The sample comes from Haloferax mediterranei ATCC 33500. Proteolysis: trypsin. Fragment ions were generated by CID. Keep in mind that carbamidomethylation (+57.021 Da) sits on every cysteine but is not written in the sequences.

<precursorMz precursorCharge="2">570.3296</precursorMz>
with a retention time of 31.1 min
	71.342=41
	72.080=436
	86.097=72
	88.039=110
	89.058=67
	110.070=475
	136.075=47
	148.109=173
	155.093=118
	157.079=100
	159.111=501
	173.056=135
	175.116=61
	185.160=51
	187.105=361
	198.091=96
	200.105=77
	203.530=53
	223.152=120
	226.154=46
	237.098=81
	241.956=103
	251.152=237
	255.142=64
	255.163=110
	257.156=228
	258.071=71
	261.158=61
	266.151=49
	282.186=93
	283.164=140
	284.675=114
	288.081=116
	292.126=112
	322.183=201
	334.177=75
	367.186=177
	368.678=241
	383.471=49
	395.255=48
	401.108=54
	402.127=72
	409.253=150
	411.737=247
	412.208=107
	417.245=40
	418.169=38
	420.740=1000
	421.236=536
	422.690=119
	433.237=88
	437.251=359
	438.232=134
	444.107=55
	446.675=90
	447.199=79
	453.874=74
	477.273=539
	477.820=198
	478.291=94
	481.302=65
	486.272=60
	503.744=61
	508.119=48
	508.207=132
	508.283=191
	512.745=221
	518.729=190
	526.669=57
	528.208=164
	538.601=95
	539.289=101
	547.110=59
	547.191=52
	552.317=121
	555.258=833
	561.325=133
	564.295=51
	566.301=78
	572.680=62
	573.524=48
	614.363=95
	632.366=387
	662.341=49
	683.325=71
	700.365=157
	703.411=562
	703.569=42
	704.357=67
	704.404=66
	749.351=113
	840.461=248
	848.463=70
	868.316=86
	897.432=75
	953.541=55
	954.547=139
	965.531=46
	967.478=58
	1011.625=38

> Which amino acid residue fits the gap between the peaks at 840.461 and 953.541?
The distance between the peaks is 113.080, which fits the residue mass of leucine or isoleucine (L/I), 113.084.

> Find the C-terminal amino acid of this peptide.
R = arginine.

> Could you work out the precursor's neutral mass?
Result 1138.645 Da; calc: (m/z − 1.00728) × 2.

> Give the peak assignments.
72.08 immonium V
86.10 immonium L/I
110.07 immonium H
159.11 a2+
175.12 y1+
187.11 b2+
257.16 y2-NH3+
282.19 b3-H2O+
283.16 b6++
322.18 int. LHA
409.25 a4+
411.74 y8-H2O++
420.74 y8++
437.25 b4+
477.27 y9++
508.28 b5+
561.33 p-H2O++
614.36 y6-H2O+
632.37 y6+
703.41 y7+
840.46 y8+
848.46 b9-H2O+
953.54 y9+
965.53 b10+

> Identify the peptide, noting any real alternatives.
#1 SVLHAGTTVVR | 99%

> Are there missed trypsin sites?
No, none.

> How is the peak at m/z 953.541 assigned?
Peak m/z 953.541 -> y9+: the last 9 residues (LHAGTTVVR), charge 1+.